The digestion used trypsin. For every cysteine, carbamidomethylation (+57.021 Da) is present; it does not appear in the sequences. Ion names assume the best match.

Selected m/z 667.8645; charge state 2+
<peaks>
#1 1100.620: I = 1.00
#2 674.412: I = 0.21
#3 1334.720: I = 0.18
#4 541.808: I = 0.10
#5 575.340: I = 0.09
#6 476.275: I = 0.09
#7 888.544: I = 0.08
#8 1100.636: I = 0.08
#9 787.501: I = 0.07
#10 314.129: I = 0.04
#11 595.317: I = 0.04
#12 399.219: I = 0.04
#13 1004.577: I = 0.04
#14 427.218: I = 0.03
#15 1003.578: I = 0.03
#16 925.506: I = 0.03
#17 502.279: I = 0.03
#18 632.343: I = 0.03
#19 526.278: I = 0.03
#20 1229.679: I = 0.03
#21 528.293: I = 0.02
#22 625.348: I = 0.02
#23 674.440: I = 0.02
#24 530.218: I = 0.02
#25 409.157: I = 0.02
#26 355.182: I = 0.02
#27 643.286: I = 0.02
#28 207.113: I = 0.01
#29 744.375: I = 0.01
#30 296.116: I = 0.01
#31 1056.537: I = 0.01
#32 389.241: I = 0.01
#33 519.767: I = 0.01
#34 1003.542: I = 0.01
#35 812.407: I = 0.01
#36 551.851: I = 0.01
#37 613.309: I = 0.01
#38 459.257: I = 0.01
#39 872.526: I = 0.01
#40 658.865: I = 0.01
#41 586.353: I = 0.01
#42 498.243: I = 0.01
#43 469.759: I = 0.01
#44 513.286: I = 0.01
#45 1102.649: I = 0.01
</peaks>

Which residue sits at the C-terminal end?
Lysine, K.

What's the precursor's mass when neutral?
Computed: 1333.714 Da. Method: (m/z − 1.00728) × 2.

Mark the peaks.
389.241 y3 | 476.275 y4 | 575.340 y5 | 674.412 y6 | 787.501 y7 | 888.544 y8 | 1003.578 y9 | 502.279 y9++ | 1100.636 y10 | 632.343 y11++ | 459.257 y4-NH3 | 541.808 y10-H2O++ | 530.218 b5-H2O | 207.113 a2 | 658.865 prec-H2O++ | 1334.720 prec | 314.129 int. PDT | 427.218 int. PDTI | 625.348 int. PDTIVV | 1004.577 y9 iso1

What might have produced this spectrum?
AYPDTIVVSNKK
Match confidence: 0.99